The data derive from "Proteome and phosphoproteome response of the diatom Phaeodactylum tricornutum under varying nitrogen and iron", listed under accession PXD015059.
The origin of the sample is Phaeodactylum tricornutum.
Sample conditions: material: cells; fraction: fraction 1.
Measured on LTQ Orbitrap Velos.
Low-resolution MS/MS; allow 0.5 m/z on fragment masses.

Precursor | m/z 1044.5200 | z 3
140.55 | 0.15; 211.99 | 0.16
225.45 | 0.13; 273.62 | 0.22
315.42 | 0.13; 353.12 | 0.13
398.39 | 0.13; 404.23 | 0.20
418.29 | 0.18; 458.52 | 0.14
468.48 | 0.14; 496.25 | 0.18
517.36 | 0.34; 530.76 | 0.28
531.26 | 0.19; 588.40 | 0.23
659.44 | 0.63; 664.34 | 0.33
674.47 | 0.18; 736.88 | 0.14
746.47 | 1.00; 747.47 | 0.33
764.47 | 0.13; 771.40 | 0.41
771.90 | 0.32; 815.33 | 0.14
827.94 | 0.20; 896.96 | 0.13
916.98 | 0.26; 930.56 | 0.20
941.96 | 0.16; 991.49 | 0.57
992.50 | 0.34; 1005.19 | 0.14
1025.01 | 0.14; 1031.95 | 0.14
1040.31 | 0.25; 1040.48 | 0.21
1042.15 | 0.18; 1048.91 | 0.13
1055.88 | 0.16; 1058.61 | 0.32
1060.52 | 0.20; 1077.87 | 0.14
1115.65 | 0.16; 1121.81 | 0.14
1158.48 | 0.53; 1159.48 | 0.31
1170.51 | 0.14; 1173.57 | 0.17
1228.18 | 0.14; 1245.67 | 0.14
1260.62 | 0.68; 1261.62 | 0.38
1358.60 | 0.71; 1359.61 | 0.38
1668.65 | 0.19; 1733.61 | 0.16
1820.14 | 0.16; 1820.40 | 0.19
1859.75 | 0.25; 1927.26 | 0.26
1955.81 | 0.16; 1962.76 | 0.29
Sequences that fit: unidentified
Observed mass: 3130.538 Da